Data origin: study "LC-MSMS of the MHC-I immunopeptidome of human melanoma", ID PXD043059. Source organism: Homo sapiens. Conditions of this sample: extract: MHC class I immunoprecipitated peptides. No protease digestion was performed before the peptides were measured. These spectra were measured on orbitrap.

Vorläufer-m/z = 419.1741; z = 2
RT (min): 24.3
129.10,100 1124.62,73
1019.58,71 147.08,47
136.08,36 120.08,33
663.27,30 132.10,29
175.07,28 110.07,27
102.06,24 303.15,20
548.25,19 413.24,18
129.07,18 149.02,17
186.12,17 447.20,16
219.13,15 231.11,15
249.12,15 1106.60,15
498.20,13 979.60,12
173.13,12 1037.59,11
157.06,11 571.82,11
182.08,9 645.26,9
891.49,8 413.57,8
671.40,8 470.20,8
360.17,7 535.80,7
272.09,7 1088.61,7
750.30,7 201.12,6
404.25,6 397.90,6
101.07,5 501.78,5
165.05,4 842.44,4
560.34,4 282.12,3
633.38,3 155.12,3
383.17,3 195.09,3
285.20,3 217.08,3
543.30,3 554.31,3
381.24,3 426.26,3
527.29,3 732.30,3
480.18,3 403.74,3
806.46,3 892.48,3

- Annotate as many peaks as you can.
  110.07  immonium H
120.08  immonium F
147.08  a2
157.06  b2-H2O
175.07  b2
272.09  b3-H2O
282.12  internal SGH
303.15  y2
360.17  y3
383.17  internal TSGH
447.20  y4
548.25  y5
645.26  y6-H2O
663.27  y6
732.30  y7-H2O
750.30  y7

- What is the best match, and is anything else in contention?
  {"SSDTSGHF": "99%"}

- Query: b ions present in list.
  b2.